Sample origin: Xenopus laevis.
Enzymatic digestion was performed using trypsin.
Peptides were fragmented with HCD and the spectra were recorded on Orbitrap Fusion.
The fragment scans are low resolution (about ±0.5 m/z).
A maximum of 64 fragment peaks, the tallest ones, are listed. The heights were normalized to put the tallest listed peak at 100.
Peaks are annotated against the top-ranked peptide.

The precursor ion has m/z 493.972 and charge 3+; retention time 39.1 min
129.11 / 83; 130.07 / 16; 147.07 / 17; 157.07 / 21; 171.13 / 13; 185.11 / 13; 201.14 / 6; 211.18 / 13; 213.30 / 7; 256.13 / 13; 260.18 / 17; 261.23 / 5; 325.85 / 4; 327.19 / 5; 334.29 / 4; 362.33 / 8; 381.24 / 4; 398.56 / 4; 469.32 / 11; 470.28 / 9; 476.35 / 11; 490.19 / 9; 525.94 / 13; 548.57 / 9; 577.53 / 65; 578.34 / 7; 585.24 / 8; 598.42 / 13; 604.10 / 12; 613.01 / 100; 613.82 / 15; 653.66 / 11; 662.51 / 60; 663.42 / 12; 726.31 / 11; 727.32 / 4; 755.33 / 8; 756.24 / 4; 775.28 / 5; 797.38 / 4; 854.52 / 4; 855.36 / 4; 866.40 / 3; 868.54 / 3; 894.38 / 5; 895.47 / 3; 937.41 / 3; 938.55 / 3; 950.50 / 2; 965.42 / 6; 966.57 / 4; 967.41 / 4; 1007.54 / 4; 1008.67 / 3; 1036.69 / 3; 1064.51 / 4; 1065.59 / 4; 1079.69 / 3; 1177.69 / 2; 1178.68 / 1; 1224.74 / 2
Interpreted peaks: 147.07 (y1 +K); 260.18 (y2 +L); 470.28 (y4 +PI); 598.42 (y5 +K); 548.57 (y10++); 577.53 (y11++ +G); 1224.74 (y12 +A); 613.01 (y12++); 662.51 (y13++ +V); 157.07 (b2 +GV); 256.13 (b3 +V); 327.19 (b4 +A); 129.11 (a2 or y1-H2O)
Candidate: GVVAGGGRIDKPILK
Probability correct: 99%
Mods: none; Formula: C66H118N20O18; Calculated monoisotopic mass: 1478.8933 Da; Matched intensity: 57%; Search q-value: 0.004; Observed mass: 1478.894 Da; Cleavage: one end was not made by the enzyme; Order not fixed by the main ion series: G1-V2, G6-D10, P12-I13